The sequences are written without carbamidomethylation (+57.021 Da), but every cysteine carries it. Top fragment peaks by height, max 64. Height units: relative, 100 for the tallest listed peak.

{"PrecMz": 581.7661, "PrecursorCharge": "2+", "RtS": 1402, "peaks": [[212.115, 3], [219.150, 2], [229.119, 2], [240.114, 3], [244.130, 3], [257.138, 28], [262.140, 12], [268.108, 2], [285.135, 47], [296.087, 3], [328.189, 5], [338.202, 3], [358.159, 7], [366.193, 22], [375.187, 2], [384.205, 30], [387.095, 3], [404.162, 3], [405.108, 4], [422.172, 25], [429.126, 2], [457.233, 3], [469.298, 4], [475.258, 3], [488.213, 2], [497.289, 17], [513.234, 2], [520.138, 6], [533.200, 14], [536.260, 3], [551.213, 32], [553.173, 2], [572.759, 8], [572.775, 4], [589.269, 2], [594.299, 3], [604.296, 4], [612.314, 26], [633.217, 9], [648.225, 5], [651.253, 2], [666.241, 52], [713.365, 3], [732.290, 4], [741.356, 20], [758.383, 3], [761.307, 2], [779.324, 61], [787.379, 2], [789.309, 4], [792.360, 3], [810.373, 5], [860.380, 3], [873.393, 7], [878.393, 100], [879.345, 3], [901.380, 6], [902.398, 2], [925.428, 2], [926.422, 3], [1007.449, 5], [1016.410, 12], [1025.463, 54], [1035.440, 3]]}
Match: HFVIDECDK
Estimated probability: 75%
Neutral mass: 1161.518 Da
Fragment ions:
ion	m/z
y2	262.140
y3	422.172
y4	551.213
y5	666.241
y6	779.324
y7	878.393
y8	1025.463
y8^2+	513.234
b2	285.135
b3	384.205
b4	497.289
b5	612.314
b6	741.356
b7	901.380
b8	1016.410
y2-H2O	244.130
y3-H2O	404.162
y4-H2O	533.200
y5-H2O	648.225
y6-H2O	761.307
y7-H2O	860.380
y8-H2O	1007.449
b3-H2O	366.193
b5-H2O	594.299
a2	257.138
a6	713.365
a7	873.393
p-H2O^2+	572.759
internal ID	229.119
internal VID	328.189
internal IDE	358.159
internal DEC-H2O	387.095
internal DEC	405.108
internal VIDE	457.233
internal FVID	475.258
internal DECD	520.138

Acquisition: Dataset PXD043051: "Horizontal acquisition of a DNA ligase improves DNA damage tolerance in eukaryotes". The sample material stems from Adineta vaga. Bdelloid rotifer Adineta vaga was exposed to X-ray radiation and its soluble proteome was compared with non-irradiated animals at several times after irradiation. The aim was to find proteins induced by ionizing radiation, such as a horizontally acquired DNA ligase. Sample conditions: material: whole animal soluble protein extract. enzyme=trypsin. Acquisition was done on timsTOF Pro.